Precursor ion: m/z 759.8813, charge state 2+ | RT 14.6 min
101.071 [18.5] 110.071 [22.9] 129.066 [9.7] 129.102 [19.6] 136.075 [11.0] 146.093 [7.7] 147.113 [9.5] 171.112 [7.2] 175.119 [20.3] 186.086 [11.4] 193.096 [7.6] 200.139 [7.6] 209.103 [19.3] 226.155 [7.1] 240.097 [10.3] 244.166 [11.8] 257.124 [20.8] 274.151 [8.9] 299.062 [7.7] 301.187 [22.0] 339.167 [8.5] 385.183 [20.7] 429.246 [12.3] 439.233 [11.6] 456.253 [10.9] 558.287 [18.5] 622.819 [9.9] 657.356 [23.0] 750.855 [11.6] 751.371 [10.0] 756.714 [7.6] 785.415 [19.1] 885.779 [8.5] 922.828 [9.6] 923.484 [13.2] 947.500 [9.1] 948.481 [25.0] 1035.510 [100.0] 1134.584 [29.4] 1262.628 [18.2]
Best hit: AGQQVSYQVEQGPK 0.99
Protein: Cold shock-like protein CspD (cspD, Q9KSW4) | Protein positions: 47-60 | Stretches of unproven order: A1-G2
Peak identities:
101.071 [18.5](a2) 110.071 [22.9](?) 129.066 [9.7](b2) 129.102 [19.6](y1-H2O) 136.075 [11.0](imm. Y) 146.093 [7.7](?) 147.113 [9.5](y1) 171.112 [7.2](?) 175.119 [20.3](?) 186.086 [11.4](GQ internal) 193.096 [7.6](?) 200.139 [7.6](?) 209.103 [19.3](?) 226.155 [7.1](y2-H2O) 240.097 [10.3](b3-NH3) 244.166 [11.8](y2) 257.124 [20.8](b3) 274.151 [8.9](?) 299.062 [7.7](?) 301.187 [22.0](y3) 339.167 [8.5](?) 385.183 [20.7](b4) 429.246 [12.3](y4) 439.233 [11.6](?) 456.253 [10.9](?) 558.287 [18.5](y5) 622.819 [9.9](y11-H2O++) 657.356 [23.0](y6) 750.855 [11.6](?) 751.371 [10.0](precursor-NH3++) 756.714 [7.6](?) 785.415 [19.1](y7) 885.779 [8.5](?) 922.828 [9.6](?) 923.484 [13.2](?) 947.500 [9.1](?) 948.481 [25.0](y8) 1035.510 [100.0](y9) 1134.584 [29.4](y10) 1262.628 [18.2](y11)

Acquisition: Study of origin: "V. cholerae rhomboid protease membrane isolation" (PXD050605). Organism of origin: Vibrio cholerae O1 biovar El Tor str. N16961. Digestion: trypsin. Data acquired on Orbitrap Fusion Lumos.